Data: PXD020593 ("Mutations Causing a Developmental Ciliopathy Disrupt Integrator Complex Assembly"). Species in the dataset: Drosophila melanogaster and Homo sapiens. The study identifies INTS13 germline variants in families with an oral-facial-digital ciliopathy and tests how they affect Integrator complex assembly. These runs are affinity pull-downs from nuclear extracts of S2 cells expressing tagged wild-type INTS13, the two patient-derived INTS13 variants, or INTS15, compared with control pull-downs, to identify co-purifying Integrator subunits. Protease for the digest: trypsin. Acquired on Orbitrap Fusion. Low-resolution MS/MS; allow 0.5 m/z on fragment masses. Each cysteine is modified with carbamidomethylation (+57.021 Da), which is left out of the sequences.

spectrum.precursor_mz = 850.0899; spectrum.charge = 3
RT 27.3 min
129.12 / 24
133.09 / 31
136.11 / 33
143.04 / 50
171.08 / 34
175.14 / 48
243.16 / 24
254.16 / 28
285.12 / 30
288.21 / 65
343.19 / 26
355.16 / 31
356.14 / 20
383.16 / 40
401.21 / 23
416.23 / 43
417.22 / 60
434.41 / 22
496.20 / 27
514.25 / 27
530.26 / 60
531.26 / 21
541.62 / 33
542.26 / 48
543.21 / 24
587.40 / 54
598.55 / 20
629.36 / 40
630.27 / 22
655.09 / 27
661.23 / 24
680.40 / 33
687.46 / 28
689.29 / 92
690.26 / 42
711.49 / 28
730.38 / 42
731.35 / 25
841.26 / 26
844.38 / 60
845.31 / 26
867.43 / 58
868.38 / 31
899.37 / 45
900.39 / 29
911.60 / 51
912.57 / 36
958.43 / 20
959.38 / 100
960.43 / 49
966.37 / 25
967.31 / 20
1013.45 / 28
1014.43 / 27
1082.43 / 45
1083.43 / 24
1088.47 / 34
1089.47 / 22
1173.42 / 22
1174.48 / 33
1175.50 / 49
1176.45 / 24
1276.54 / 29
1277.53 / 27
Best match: AVYAHFPINCVTSENNTVIEIR with an M+1 precursor
Chance of being right: 0.90
Lower-ranked matches: none in contention
Modified residues: only the fixed ones | Explained intensity: 45% | Bonds covered: 15 of 21
Peak assignments: immonium Y at 136.11, a2 at 143.04, b2 at 171.08, y1 at 175.14, y2 at 288.21, y3 at 417.22, a5 at 514.25, y4 at 530.26, y4 isotope at 531.26, b5 at 542.26, b10(2+) at 587.40, y5 at 629.36, b12(2+) at 687.46, b6 at 689.29, b6 isotope at 690.26, y6 at 730.38, y6 isotope at 731.35, y7 at 844.38, y7 isotope at 845.31, b8 at 899.37, b8 isotope at 900.39, y8 at 958.43, b9 at 1013.45, b10 at 1173.42, y10 at 1174.48